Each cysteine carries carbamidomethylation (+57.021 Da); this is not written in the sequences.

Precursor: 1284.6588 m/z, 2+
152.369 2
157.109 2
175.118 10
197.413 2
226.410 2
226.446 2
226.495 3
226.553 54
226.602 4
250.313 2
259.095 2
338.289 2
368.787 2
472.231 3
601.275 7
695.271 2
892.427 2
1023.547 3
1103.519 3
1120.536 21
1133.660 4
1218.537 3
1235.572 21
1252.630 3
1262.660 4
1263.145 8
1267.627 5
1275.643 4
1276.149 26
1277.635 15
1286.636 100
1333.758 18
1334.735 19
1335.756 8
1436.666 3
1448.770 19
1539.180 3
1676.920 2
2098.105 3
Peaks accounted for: 175.118 y(1); 1133.660 y(11); 1333.758 y(13); 1448.770 y(14); 472.231 b(3); 601.275 b(4); 892.427 b(6); 1120.536 b(8); 1235.572 b(9); 157.109 y(1)-H2O; 1103.519 b(8)-NH3; 1218.537 b(9)-NH3; 1275.643 precursor-H2O 2+; 1276.149 precursor-NH3 2+
Proposed peptides:
* RWEEYKLDDAEVVITAFGTVAR (0.90)
Mods: none
Chemical formula: C116H178N30O36
Theoretical neutral mass: 2567.3020 Da
Matched intensity: 36%
Backbone bonds with an ion: 7 of 21
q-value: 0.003
Residues the ladder does not order: R1-E3, Y5-K6, L7-D8, A10-E11, V12-A21

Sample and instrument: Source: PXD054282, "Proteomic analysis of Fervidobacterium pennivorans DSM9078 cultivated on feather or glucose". Species of origin: Fervidobacterium pennivorans DSM 9078. Proteolysis was carried out with trypsin. Instrument = Orbitrap Exploris 480.